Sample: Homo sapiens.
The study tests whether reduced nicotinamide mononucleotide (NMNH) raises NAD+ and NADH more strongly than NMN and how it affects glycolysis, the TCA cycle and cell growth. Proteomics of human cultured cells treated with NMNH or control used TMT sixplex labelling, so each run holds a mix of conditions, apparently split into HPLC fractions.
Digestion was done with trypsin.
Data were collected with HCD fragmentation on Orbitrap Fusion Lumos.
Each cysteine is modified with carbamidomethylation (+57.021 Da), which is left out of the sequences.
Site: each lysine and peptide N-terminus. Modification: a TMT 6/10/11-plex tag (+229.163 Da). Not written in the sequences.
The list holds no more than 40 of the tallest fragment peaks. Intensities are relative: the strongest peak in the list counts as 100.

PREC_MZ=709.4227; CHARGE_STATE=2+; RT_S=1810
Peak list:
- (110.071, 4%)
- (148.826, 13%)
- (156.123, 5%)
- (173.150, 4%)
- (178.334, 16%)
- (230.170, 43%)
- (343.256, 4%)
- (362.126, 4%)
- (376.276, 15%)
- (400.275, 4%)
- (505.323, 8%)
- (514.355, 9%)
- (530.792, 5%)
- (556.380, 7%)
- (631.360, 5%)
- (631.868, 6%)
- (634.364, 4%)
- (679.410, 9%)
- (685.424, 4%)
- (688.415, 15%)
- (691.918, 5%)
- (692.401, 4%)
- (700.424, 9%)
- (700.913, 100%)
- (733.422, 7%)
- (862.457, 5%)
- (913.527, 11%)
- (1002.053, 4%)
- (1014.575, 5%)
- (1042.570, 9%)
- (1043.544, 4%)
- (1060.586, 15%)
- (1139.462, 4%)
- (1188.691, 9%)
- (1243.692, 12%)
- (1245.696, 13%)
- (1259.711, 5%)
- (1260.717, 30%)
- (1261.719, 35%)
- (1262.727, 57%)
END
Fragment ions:
ion	m/z
y1 +K	376.276
y2 +E	505.323
y3 +E	634.364
y4 +V	733.422
y5 +E	862.457
b1 +L	343.256
b2 +G	400.275
b3 +R	556.380
b4 +E	685.424
b6 +VE	913.527
b7 +E	1042.570
a7	1014.575
prec-H2O 2+	700.424
prec-NH3 2+	700.913
tag ion	230.170
Candidate sequences:
  LGREVEEK | 99%
Monoisotopic mass: 1416.8342 Da | Error: -2.4 ppm | Share of listed intensity explained: 45% | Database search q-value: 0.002 | Protein: Lon protease homolog, mitochondrial (LONP1, P36776) | Location: 379-386 | Measured neutral mass: 1416.831 Da | Order not fixed by the main ion series: none